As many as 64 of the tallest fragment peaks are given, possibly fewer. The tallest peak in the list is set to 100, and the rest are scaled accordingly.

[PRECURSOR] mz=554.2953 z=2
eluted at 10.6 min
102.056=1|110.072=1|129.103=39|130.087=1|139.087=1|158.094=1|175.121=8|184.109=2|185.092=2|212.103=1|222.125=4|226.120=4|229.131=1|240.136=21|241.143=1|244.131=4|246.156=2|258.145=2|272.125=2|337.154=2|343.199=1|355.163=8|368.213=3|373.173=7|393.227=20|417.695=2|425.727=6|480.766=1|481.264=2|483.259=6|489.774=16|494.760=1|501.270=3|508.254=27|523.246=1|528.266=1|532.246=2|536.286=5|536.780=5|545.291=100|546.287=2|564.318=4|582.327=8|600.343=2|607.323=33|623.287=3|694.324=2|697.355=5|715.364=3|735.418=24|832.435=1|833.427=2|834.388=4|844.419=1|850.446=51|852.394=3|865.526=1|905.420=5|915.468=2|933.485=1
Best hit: EKDKVDFAR
Estimated confidence: 99%
PTMs: none; Chemical formula: C48H78N14O16; Share of listed intensity explained: 78%; Cleavages seen: 8 of 8; Protein match: ATP synthase epsilon chain (atpC, A0A4P6HU83); Position in protein: 107-115; Precursor neutral mass: 1106.576 Da
Explained peaks: 175.121 -> y1; 246.156 -> y2; 393.227 -> y3; 508.254 -> y4; 607.323 -> y5; 735.418 -> y6; 368.213 -> y6^2+; 850.446 -> y7; 425.727 -> y7^2+; 489.774 -> y8^2+; 258.145 -> b2; 373.173 -> b3; 501.270 -> b4; 600.343 -> b5; 715.364 -> b6; 158.094 -> y1-NH3; 229.131 -> y2-NH3; 832.435 -> y7-H2O; 833.427 -> y7-NH3; 480.766 -> y8-H2O^2+; 481.264 -> y8-NH3^2+; 240.136 -> b2-H2O; 355.163 -> b3-H2O; 483.259 -> b4-H2O; 582.327 -> b5-H2O; 697.355 -> b6-H2O; 844.419 -> b7-H2O; 915.468 -> b8-H2O; 102.056 -> a1; 545.291 -> precursor-H2O^2+; 244.131 -> int(KD); 343.199 -> int(DKV)

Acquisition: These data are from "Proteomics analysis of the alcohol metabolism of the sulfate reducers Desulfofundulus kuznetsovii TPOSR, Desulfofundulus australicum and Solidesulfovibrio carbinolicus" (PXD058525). The sample: material: cells; genotype: wild type; treatment: electron donor: methanol; dose: 20 mM; medium: sulfate basal medium with cobalt and vitamin B12; time: mid-exponential phase. Protease for the digest: trypsin. Peptides were fragmented with HCD and the spectra were recorded on Orbitrap Exploris 480.